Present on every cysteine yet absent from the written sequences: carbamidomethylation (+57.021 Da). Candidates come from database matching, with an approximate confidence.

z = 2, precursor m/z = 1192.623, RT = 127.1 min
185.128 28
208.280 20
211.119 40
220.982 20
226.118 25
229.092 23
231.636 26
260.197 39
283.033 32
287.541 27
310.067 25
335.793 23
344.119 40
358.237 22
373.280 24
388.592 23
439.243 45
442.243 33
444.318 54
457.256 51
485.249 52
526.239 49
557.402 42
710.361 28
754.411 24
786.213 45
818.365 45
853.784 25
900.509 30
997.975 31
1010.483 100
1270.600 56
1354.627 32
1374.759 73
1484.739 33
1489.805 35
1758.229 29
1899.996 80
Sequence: VFTHPQWNPYTINNDIALIK, 90%
PTMs: none
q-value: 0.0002
Precursor neutral mass: 2383.231 Da
Stretches of unproven order: V1-H4, P5-Q6, W7-N8, P9-Y10, T11-I12, N13-D15, I19-K20
Assigned peaks: [(185.13, "int IA"), (226.12, "int PQ"), (229.09, "int NN"), (260.20, "y2"), (344.12, "int NND"), (373.28, "y3"), (444.32, "y4"), (457.26, "a4"), (485.25, "b4"), (526.24, "int PQWN"), (557.40, "y5"), (710.36, "b6"), (900.51, "y8"), (997.98, "b17-NH3++"), (1010.48, "b8"), (1270.60, "b10"), (1354.63, "b11-NH3"), (1374.76, "y12"), (1484.74, "b12"), (1900.00, "y16")]

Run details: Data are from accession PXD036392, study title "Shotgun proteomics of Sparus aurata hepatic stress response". Species: Sparus aurata. Protease for the digest: trypsin. The data come from Q Exactive.